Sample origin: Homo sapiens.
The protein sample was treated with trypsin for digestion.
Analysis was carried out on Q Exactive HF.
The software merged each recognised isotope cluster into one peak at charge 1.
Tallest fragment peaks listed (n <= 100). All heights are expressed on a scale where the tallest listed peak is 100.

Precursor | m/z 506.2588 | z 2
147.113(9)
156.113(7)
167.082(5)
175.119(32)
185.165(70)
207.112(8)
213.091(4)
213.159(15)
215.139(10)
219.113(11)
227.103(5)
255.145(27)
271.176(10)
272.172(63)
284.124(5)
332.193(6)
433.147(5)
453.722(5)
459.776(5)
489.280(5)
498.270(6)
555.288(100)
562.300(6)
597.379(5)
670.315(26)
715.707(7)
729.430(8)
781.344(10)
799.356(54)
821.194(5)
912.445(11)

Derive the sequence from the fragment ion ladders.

With m/z 506.2588 and charge 2+, the precursor has a neutral mass of 1010.503 Da.

The y-ion series, read from the C-terminus, with a start of 19.018 (water plus a proton):
y1 175.119: +156.101 = R
y2 272.172: +97.053 = P
y4 498.270: +226.098 = a gap that may be E + P (this step gives no order)
y5 555.288: +57.018 = G
y6 670.315: +115.027 = D
y7 799.356: +129.041 = E
y8 912.445: +113.089 = L/I
The whole peptide (MH+) lies 99.07 above the last y ion, matching V

Sequence with mass gaps: VLEDG{226.098}PR. Leu and Ile weigh the same, so both are written L.

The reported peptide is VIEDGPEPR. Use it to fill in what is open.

PE weighs 226.095, for the gap of 226.098.
Calculated mass 1010.503 Da; observed 1010.503 Da.

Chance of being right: 0.99
Matched peaks: y5 (555.288), a2 (185.165), y2 (272.172), y7 (799.356), y1 (175.119), y2-NH3 (255.145), y6 (670.315), b2 (213.159), y8 (912.445), y7-H2O (781.344), y4 (498.270), internal GPE (284.124), internal PE (227.103)